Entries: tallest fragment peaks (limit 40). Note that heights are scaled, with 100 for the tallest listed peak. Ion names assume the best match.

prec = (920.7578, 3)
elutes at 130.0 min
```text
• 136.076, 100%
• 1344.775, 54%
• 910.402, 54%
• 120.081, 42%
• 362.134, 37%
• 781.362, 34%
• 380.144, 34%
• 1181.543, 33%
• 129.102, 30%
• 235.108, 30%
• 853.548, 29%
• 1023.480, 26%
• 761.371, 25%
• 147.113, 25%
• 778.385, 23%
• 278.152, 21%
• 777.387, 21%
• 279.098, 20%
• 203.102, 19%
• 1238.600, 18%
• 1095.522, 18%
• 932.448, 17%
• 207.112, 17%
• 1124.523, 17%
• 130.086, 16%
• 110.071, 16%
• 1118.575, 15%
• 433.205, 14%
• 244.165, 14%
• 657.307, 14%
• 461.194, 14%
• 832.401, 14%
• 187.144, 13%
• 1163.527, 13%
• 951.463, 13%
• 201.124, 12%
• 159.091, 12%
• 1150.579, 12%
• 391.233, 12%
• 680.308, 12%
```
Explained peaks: 147.113: y1 +K | 278.152: y2 +M | 391.233: y3 +I | 1124.523: y9 | 1181.543: y10 +G | 203.102: b2 +TT | 461.194: b4 +EE | 932.448: b8 | 1095.522: b9 +Y | 129.102: y1-H2O | 130.086: y1-NH3 | 1163.527: y10-H2O | 657.307: b6-H2O | 781.362: b13-H2O++ | 910.402: b16-NH3++ | 201.124: int SI | 207.112: int FS-CO | 235.108: int FS | 120.081: imm(F) | 136.076: imm(Y)
Best candidate: TTEETLKEYFSSYGSIETC(+71.04)EIMK
Confidence: long shot
Next best: none in contention
Measured neutral mass: 2759.252 Da

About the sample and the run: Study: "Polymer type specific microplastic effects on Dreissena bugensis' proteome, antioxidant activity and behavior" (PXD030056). The specimen is from Dreissena rostriformis bugensis. Experimental condition: material: digestive gland. The digest was prepared with trypsin. The experiment used Q Exactive HF-X as its mass spectrometer.